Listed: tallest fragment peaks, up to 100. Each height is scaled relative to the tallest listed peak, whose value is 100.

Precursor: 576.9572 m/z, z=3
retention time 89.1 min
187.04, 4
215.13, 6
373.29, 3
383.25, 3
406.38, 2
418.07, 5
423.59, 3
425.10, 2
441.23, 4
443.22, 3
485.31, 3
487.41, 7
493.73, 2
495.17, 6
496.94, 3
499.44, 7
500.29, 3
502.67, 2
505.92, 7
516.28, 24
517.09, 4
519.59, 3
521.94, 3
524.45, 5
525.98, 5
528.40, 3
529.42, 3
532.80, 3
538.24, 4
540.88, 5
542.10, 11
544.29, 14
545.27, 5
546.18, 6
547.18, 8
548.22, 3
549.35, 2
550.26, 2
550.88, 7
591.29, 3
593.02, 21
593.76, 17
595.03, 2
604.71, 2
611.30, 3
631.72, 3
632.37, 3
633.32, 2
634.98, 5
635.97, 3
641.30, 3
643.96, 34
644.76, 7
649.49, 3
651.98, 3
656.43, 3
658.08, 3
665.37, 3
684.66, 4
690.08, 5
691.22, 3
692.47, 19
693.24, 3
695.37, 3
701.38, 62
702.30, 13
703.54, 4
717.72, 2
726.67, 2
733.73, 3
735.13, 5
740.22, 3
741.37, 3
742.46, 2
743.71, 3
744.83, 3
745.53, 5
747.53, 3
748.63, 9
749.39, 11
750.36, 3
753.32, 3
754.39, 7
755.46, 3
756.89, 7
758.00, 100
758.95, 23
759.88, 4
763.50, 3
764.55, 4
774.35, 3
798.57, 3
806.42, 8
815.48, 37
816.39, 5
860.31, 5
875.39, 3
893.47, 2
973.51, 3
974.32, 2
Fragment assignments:
ion	m/z
y6	632.37
y9 +IDI	973.51
y11^2 +PD	593.76
y12^2 +T	643.96
y13^2 +D	701.38
y14^2 +I	758.00
y15^2 +D	815.48
b2 +VD	215.13
b4 +ID	443.22
b5 +T	544.29
b6 +P	641.30
y13-H2O^2	692.47
a5	516.28
b5 13C	545.27
Interpretation: VDIDTPDIDIHGPEGK(+8.01)
Match confidence: confident, 99%
Molecular formula: C68[13C]6H117N17[15N]2O28 | Mass error: +2.3 ppm | Matched intensity: 46% | Bonds covered: 8 of 15 | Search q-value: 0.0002 | Source protein: Neuroblast differentiation-associated protein AHNAK (AHNAK, Q09666) | Organism: Homo sapiens | Residues the ladder does not order: I8-I10, H11-K16

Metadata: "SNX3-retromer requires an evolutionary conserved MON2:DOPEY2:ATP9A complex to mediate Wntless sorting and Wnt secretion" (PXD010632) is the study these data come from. Sample organism: Homo sapiens. Sample details: strain: RPE-1; material: cell lysate; extract: GFP nanotrap immunoprecipitation; silac channels: GFP (light), GFP-SNX3 (medium), GFP-SNX12 (heavy). For digestion, trypsin was used. Instrument: LTQ Orbitrap Velos, CID. The fragment scans are low resolution (about ±0.5 m/z).